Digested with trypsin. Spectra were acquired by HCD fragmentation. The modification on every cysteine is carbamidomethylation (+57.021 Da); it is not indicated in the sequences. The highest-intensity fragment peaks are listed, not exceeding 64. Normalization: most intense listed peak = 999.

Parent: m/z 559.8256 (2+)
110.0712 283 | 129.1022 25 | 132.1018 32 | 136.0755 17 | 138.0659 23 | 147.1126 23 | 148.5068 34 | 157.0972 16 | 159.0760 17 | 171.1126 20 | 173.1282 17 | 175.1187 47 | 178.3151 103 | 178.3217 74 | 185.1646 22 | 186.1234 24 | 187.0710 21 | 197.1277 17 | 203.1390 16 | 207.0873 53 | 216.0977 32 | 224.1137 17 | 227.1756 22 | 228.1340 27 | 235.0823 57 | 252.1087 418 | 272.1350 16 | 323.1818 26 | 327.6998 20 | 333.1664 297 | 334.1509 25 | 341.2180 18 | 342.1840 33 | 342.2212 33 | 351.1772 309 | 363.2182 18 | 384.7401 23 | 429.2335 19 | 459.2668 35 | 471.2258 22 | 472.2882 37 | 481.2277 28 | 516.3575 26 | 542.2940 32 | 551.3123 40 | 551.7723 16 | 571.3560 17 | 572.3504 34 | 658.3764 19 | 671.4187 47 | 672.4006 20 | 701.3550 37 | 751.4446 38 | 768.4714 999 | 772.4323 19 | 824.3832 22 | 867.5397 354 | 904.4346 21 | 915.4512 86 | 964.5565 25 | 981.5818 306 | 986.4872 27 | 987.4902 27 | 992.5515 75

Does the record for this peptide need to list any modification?
None.

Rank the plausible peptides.
HNVPVLGINR
Estimated confidence: 0.99
Alternatives: -

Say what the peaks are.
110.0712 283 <imm H> | 129.1022 25 <none> | 132.1018 32 <none> | 136.0755 17 <none> | 138.0659 23 <none> | 147.1126 23 <none> | 148.5068 34 <none> | 157.0972 16 <none> | 159.0760 17 <none> | 171.1126 20 <int. LG> | 173.1282 17 <none> | 175.1187 47 <y1> | 178.3151 103 <none> | 178.3217 74 <none> | 185.1646 22 <none> | 186.1234 24 <none> | 187.0710 21 <none> | 197.1277 17 <int. VP> | 203.1390 16 <none> | 207.0873 53 <none> | 216.0977 32 <none> | 224.1137 17 <a2> | 227.1756 22 <none> | 228.1340 27 <int. IN> | 235.0823 57 <b2-NH3> | 252.1087 418 <b2> | 272.1350 16 <y2-NH3> | 323.1818 26 <a3> | 327.6998 20 <y6-NH3^2> | 333.1664 297 <b3-H2O> | 334.1509 25 <b3-NH3> | 341.2180 18 <none> | 342.1840 33 <none> | 342.2212 33 <none> | 351.1772 309 <b3> | 363.2182 18 <none> | 384.7401 23 <y7^2> | 429.2335 19 <none> | 459.2668 35 <y4> | 471.2258 22 <none> | 472.2882 37 <none> | 481.2277 28 <none> | 516.3575 26 <none> | 542.2940 32 <none> | 551.3123 40 <precursor-NH3^2> | 551.7723 16 <none> | 571.3560 17 <none> | 572.3504 34 <y5> | 658.3764 19 <none> | 671.4187 47 <y6> | 672.4006 20 <none> | 701.3550 37 <none> | 751.4446 38 <y7-NH3> | 768.4714 999 <y7> | 772.4323 19 <none> | 824.3832 22 <none> | 867.5397 354 <y8> | 904.4346 21 <none> | 915.4512 86 <none> | 964.5565 25 <y9-NH3> | 981.5818 306 <y9> | 986.4872 27 <none> | 987.4902 27 <none> | 992.5515 75 <none>